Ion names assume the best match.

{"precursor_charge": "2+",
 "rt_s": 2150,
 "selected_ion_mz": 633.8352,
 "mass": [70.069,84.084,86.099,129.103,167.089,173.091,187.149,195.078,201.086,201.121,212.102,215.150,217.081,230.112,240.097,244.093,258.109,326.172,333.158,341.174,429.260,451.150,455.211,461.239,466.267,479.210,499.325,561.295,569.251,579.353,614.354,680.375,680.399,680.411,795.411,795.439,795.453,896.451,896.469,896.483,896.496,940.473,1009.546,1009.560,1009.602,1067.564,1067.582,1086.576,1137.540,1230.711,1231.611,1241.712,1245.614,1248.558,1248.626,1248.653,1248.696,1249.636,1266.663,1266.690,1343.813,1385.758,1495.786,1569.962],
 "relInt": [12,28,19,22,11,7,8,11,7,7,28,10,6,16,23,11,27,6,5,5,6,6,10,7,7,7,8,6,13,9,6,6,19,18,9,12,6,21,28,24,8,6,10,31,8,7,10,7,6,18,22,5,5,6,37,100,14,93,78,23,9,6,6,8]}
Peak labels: immonium L/I at 86.10, a2 at 230.11, b2-H2O at 240.10, b2 at 258.11, b4-NH3 at 455.21, y9-NH3^2+ at 561.30, b5-H2O at 569.25, y4 at 579.35, y5 at 680.41, y6 at 795.44, y7 at 896.48, b8-NH3 at 940.47, y8 at 1009.56, b9-H2O at 1067.58, p at 1266.66
Best candidate: QELTDTLRKY
Confidence in the match: confident
PTMs: none
Molecular formula: C55H91N15O19
Monoisotopic mass: 1265.6616 Da
Intensity explained: 29%
Bonds covered: 5 of 9
Organism: Homo sapiens
Observed mass: 1265.656 Da
Residues the ladder does not order: Q1-E2, L7-Y10

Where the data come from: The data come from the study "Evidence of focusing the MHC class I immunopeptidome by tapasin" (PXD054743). Derived from Homo sapiens. The study asks whether the peptide-editing chaperone tapasin focuses the MHC class I peptide repertoire toward high-affinity ligands. MHC class I peptides were eluted from 721.220 cells engineered to express tapasin and one of three closely related allomorphs: HLA-B*44:02 (tapasin dependent), HLA-B*44:05 (tapasin independent) or HLA-B*44:05 W147A (tapasin dependent). The peptides of each line were fractionated into pools and analysed by mass spectrometry. The sample: strain: LCL 721.220; material: B-lymphoblast cell line; genotype: HLA-B*44:02 with tapasin; extract: MHC class I immunoaffinity purified peptides, acid eluted; fraction: 3. Was there a digestion step? No, the peptides were measured without protease treatment. Mass spectrometer used: TripleTOF 5600.